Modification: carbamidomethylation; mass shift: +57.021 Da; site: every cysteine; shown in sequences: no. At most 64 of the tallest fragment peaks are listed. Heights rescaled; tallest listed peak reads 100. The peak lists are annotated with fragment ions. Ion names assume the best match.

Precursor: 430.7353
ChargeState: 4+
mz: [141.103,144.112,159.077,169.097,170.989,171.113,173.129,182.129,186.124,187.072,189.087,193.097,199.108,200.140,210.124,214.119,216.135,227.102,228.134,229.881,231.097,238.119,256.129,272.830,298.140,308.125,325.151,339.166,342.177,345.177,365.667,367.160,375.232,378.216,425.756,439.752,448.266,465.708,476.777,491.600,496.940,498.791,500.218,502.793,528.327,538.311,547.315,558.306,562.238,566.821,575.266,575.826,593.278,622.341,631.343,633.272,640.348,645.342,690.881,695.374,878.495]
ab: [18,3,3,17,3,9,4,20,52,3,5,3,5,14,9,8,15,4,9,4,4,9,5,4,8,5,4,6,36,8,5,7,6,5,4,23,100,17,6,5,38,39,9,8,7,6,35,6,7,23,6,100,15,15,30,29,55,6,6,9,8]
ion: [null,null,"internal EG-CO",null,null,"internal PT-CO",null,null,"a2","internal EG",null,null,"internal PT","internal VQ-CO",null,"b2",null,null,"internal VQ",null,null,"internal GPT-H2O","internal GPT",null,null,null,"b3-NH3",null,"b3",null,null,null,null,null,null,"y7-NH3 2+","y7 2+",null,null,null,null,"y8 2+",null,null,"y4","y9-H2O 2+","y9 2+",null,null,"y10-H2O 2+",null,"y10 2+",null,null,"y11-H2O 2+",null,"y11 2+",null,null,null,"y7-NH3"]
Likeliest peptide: NVQVEGPTPNRPRKQ - 99%
Chemical formula: C72H122N26O23; Share of listed intensity explained: 62%; Bonds covered: 8 of 14

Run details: No protease was used to prepare these peptides. MS/MS acquired on Q Exactive.